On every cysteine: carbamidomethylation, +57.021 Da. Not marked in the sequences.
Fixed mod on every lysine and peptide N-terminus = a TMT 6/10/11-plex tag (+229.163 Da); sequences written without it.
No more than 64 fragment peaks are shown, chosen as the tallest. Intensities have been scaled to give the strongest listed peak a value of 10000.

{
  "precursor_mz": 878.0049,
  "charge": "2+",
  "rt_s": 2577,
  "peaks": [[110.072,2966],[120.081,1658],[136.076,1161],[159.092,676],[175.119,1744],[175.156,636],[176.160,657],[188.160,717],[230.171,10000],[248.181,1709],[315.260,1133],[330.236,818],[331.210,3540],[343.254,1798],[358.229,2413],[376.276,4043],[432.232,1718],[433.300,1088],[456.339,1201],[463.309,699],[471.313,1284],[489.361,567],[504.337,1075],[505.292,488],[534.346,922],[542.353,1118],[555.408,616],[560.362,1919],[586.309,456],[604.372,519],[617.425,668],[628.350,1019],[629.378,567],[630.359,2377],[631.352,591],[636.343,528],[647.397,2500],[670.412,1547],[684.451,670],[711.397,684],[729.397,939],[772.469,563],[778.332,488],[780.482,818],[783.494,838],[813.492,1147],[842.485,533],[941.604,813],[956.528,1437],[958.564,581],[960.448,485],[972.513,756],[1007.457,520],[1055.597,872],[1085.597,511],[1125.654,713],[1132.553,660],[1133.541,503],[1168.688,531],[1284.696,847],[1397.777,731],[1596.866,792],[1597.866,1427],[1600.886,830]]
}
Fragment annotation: 175.119 y1+ +R, 331.210 y3+ +VG, 630.359 y6+ +ALD, 972.513 y10+, 1085.597 y11+ +L, 1284.696 y13+ +AQ, 1397.777 y14+ +L, 358.229 b1+ +Q, 471.313 b2+ +L, 542.353 b3+ +A, 670.412 b4+ +Q, 783.494 b5+ +L, 1125.654 b9+, 330.236 a1+, 230.171 tag ion
Interpretation: QLAQLGGLDALDVGR
Probability: 99%
Close rivals: none found
Modifications: only the fixed ones
Molecular formula: C73[13C]4H132N21[15N]O24
Mass error: +3.6 ppm
Explained intensity: 37%
Bond coverage: 8 of 14
Protein: ADP-ribosylhydrolase ARH1 (ADPRH, P54922)
Stretches of unproven order: G6-D9, A10-D12, V13-G14

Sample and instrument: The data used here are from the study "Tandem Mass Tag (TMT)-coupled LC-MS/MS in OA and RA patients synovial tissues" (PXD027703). Sample from Homo sapiens. Recorded for this sample: run type: fraction series; material: synovial tissue; mixed groups: rheumatoid arthritis pools and osteoarthritis pools; extract: high pH reversed-phase peptide fraction. The digesting enzyme was trypsin. Acquired on Q Exactive with HCD.